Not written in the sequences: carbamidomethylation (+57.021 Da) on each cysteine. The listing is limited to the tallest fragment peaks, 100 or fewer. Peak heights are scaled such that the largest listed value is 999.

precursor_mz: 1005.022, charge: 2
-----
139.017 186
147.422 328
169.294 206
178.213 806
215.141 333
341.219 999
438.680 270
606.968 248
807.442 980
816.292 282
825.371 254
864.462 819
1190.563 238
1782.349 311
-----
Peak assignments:
215.141 → b(2)
341.219 → y(3)
807.442 → y(8)
864.462 → y(9)
Sequences that fit:
* TLIQTSSWDLGPPGSQPPK (60%)
* something unlisted (40%)

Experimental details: The study covers Spodoptera frugiperda and Trichoplusia ni. Conditions of this sample: strain: High Five; material: cells; extract: tryptic peptides, high pH reversed-phase prefractionated; method: MaxQuant Andromeda peak list, HCD FTMS. Digest: trypsin. Charge deconvolution was applied to those fragments whose charge was readable.